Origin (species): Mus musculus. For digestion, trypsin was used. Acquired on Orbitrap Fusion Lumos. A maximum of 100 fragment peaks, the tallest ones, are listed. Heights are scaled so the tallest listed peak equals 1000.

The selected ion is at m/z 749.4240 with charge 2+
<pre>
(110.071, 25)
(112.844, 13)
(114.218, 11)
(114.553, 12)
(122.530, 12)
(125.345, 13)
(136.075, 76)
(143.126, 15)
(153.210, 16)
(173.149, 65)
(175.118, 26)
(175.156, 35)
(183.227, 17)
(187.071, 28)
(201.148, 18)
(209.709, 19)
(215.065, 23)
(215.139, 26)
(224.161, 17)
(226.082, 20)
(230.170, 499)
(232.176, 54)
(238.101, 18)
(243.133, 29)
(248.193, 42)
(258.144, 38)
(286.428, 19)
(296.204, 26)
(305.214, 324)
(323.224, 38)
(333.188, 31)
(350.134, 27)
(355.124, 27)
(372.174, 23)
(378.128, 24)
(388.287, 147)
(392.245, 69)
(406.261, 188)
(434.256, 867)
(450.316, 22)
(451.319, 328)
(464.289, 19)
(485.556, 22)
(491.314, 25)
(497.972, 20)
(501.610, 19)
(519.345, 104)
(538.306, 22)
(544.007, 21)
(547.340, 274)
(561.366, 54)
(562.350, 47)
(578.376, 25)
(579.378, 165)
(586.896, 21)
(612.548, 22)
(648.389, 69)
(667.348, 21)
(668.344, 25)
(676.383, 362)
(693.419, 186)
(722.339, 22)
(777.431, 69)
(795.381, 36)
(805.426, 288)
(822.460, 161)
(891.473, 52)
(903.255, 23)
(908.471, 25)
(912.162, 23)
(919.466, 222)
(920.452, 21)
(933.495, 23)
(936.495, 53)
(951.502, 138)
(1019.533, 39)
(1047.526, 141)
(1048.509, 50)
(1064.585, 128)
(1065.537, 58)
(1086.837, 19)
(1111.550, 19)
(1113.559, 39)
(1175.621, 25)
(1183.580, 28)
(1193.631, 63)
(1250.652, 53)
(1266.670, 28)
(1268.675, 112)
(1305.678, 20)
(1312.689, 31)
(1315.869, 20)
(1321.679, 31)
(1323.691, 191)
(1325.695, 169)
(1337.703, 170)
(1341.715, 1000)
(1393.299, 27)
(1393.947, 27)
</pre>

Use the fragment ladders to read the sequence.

Neutral precursor mass: 1496.833 Da, from m/z 749.4240 at charge 2+.

Beginning at water plus a proton (19.018), read the y ions from the C-terminus:
y1 451.319: +432.301 = K(+304.21)
y2 579.378: +128.059 = Q
y3 693.419: +114.041 = N
y4 822.460: +129.041 = E
y5 951.502: +129.042 = E
y6 1064.585: +113.083 = L/I
Step from the last y ion to MH+: 433.26 = E with the terminal +304.21

b ions read from the N-terminal end; the starting point is a proton (1.007):
b1 434.256: +433.249 = E with the terminal +304.21
b2 547.340: +113.084 = L/I
b3 676.383: +129.043 = E
b4 805.426: +129.043 = E
b5 919.466: +114.040 = N
b6 1047.526: +128.060 = Q
From the end of the b ladder to the whole peptide (MH+, less water): 432.30 = K(+304.21)

Peptide match (+304.21)-EIEENQK(+304.21); calc. mass 1496.833 Da. These steps cannot tell L from I.

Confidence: 99%
Ion assignments: 215.139 [internal IE-CO], 243.133 [internal IE], 305.214 [whole tag], 372.174 [internal IEE], 406.261 [a1+], 434.256 [b1+], 451.319 [y1+], 519.345 [a2+], 547.340 [b2+], 561.366 [y2-H2O+], 562.350 [y2-NH3+], 579.378 [y2+], 648.389 [a3+], 676.383 [b3+], 693.419 [y3+], 777.431 [a4+], 805.426 [b4+], 822.460 [y4+], 891.473 [a5+], 919.466 [b5+], 933.495 [y5-H2O+], 951.502 [y5+], 1019.533 [a6+], 1047.526 [b6+], 1064.585 [y6+]